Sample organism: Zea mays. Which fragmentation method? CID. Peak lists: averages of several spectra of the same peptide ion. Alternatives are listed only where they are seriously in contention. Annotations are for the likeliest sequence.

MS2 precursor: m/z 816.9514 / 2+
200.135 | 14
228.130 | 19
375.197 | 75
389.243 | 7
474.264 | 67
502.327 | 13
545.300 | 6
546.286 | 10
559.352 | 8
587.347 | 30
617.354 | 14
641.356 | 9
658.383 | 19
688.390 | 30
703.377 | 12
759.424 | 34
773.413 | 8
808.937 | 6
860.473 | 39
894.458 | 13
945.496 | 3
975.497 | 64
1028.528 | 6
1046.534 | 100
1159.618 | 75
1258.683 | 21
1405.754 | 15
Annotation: 389.243 = y3; 502.327 = y4; 617.354 = y5; 688.390 = y6; 759.424 = y7; 860.473 = y8; 975.497 = y9; 1046.534 = y10; 1159.618 = y11; 1258.683 = y12; 1405.754 = y13; 703.377 = y13^2; 228.130 = b2; 375.197 = b3; 474.264 = b4; 587.347 = b5; 658.383 = b6; 773.413 = b7; 945.496 = b9; 1028.528 = y10-H2O; 641.356 = b6-NH3; 200.135 = a2; 559.352 = a5
Possible identities: {"NIFVLADTAADLLTR": 0.99}
Explained intensity: 95% | Bonds covered: 11 of 14